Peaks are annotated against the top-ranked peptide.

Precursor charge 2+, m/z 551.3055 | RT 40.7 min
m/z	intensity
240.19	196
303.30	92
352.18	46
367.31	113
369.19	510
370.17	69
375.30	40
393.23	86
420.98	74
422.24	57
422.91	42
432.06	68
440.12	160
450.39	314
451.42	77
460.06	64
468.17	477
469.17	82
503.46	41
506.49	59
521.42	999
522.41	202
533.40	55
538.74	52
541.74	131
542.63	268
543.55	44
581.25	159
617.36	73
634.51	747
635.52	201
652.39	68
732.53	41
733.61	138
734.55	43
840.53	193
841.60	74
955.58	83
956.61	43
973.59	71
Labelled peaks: 303.30 is y2 +RK, 450.39 is y3 +F, 521.42 is y4 +A, 634.51 is y5 +I, 733.61 is y6 +V, 367.31 is y6++, 432.06 is y7++ +E, 240.19 is b2 +(pyro)-QQ, 369.19 is b3 +E, 468.17 is b4 +V, 581.25 is b5 +I, 652.39 is b6 +A, 955.58 is b8 +FR, 503.46 is y4-H2O, 422.91 is y7-H2O++, 973.59 is y8-NH3, 352.18 is b3-NH3, 542.63 is parent-H2O++, 370.17 is b3 13C, 451.42 is y3 13C, 469.17 is b4 13C, 522.41 is y4 13C, 635.52 is y5 13C, 734.55 is y6 13C, 956.61 is b8 13C
Likeliest peptide: (pyro)-QQEVIAFRK
Reliability: 0.99
Alternatives: none found
Chemical formula: C50H80N14O14
Precursor error: -1.3 ppm
Explained intensity: 81%
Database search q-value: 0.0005

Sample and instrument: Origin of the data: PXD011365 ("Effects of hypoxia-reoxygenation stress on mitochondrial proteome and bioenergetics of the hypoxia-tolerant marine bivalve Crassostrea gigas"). Origin (species): Magallana gigas. Conditions of this sample: material: gill mitochondria. The sample was digested using trypsin. The technique used to fragment the peptides was CID. Fragment m/z values are accurate only to about 0.5.